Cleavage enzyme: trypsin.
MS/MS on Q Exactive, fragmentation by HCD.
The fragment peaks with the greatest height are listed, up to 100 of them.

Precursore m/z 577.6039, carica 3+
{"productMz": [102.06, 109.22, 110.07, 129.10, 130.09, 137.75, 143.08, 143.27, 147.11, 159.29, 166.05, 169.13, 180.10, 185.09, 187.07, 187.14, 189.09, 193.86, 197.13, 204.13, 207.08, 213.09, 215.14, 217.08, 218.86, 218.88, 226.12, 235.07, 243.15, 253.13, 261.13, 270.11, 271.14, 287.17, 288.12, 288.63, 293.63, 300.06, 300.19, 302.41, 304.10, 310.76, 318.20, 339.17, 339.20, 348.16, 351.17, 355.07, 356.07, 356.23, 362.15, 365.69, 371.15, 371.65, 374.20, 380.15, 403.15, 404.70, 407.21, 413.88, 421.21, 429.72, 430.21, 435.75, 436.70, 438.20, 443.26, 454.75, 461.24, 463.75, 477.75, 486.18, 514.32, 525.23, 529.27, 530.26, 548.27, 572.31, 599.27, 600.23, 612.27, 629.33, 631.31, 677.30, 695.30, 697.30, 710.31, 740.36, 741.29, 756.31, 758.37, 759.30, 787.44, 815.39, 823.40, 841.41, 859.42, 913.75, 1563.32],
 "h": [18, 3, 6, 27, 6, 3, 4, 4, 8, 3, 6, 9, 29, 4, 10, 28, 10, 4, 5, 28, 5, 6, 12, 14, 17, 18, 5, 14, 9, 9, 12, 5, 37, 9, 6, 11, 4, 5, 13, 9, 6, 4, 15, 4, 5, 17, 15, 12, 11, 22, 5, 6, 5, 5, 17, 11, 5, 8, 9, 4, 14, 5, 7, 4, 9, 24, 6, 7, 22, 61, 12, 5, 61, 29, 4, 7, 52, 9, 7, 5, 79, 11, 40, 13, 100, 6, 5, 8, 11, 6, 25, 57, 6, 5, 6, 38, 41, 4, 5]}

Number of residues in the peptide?
15 residues.

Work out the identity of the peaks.
147.11 y1, 204.13 y2, 351.17 y3, 438.20 y4, 525.23 y5, 612.27 y6, 759.30 y7, 380.15 y7^2, 436.70 y8^2, 356.23 b2, 443.26 b3, 572.31 b4, 629.33 b5, 758.37 b6, 859.42 b7, 430.21 b7^2, 129.10 y1-18, 130.09 y1-17, 287.17 y3-64, 374.20 y4-64, 461.24 y5-64, 548.27 y6-64, 695.30 y7-64, 741.29 y7-18, 348.16 y7-64^2, 371.15 y7-18^2, 404.70 y8-64^2, 339.20 b2-17, 740.36 b6-18, 841.41 b7-18, 421.21 b7-18^2, 477.75 b8-18^2, 270.11 int(GET-18), 288.12 int(GET), 403.15 int(SEGE), 102.06 E immonium

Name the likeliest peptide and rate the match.
LK[GG]SEGETIM[Oxidation]SSSM[Oxidation]GK [99%]